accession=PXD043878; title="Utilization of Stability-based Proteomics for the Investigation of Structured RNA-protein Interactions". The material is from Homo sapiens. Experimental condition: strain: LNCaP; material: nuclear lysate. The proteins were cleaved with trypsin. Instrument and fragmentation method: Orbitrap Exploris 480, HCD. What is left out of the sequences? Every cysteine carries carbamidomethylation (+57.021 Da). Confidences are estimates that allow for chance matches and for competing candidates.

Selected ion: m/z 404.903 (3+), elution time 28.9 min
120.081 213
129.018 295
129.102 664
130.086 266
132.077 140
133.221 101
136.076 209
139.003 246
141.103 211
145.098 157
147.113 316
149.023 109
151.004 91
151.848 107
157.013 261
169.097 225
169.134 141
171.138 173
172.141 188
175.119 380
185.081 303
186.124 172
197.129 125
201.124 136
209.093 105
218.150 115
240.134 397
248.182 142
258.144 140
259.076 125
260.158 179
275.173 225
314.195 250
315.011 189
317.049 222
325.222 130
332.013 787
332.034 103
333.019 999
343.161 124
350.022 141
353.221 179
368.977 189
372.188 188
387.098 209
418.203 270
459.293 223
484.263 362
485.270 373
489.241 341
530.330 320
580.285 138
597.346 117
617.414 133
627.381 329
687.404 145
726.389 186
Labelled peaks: 129.102 [y1-H2O+], 130.086 [y1-NH3+], 147.113 [y1+], 169.097 [b2-NH3+], 186.124 [b2+], 240.134 [internal PAA], 258.144 [y2-NH3+], 275.173 [y2+], 314.195 [y6++], 353.221 [internal PAAI], 372.188 [b4+], 459.293 [y4+], 485.270 [b5+], 530.330 [y5+], 627.381 [y6+]
Proposed peptide: GKGEITPAAIQK
Confidence: 99%
Molecular formula: C53H93N15O17
Monoisotopic mass: 1211.6874 Da
Bonds covered: 8 of 11
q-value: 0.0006
Source protein: Protein SSXT (SS18, Q15532)
Precursor neutral mass: 1211.687 Da
Order not fixed by the main ion series: G1-K2, G3-E4, A9-I10